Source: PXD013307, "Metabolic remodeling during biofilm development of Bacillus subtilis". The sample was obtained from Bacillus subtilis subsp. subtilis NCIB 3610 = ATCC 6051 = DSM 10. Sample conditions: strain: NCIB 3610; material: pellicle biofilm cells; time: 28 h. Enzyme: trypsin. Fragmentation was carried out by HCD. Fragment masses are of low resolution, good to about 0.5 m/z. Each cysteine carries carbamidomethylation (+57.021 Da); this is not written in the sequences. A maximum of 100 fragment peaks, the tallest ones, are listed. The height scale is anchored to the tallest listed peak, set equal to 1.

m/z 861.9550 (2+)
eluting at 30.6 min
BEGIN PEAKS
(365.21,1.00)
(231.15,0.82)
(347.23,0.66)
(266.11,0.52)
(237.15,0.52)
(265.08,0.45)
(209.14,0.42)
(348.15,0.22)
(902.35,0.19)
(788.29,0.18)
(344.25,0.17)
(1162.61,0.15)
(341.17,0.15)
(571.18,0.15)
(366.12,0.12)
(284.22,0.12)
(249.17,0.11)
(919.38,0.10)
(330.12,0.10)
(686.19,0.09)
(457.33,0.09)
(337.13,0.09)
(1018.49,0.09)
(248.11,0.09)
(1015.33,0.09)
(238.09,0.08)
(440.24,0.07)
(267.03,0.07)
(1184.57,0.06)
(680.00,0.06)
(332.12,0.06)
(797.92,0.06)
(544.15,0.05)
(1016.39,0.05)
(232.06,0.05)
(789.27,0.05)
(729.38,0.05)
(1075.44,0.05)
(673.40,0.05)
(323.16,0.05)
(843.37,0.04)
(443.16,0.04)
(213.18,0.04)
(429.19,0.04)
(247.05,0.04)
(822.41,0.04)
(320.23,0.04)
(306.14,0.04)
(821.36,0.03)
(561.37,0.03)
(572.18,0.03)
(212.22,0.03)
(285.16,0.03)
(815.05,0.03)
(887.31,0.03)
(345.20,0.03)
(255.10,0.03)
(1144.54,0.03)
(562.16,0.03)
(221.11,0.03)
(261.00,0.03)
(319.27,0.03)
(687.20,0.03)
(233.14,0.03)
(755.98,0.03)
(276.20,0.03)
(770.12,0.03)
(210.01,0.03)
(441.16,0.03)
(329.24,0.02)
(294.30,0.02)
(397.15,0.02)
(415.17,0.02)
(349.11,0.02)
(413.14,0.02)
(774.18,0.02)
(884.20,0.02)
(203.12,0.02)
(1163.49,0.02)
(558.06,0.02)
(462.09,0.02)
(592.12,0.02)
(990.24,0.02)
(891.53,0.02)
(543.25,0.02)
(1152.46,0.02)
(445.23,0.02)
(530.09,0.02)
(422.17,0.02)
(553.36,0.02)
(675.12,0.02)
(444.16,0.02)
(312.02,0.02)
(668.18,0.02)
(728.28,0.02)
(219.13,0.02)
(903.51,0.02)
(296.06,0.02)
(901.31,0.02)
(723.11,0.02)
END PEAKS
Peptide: KHVPVFISEDMVGHK (confidence 0.99)
Theoretical neutral mass: 1721.8923 Da
Matched intensity: 45%
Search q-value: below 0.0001
Precursor neutral mass: 1721.895 Da
Stretches of unproven order: K1-H2, S8-E9, H14-K15
Assignments: [(248.11, "b2-H2O"), (249.17, "b2-NH3"), (266.11, "b2"), (284.22, "y2"), (323.16, "y3-H2O"), (337.13, "a3"), (341.17, "y3"), (347.23, "b3-H2O"), (365.21, "b3"), (366.12, "b3 isotope"), (422.17, "y4-H2O"), (440.24, "y4"), (441.16, "y4 isotope"), (445.23, "b4-NH3"), (462.09, "b4"), (543.25, "b5-H2O"), (544.15, "b5-NH3"), (561.37, "b5"), (571.18, "y5"), (572.18, "y5 isotope"), (686.19, "y6"), (687.20, "y6 isotope"), (821.36, "b7"), (891.53, "b8-NH3"), (902.35, "y8"), (903.51, "y8 isotope"), (1015.33, "y9"), (1016.39, "y9 isotope"), (1144.54, "y10-H2O"), (1152.46, "b10"), (1162.61, "y10"), (1163.49, "y10 isotope")]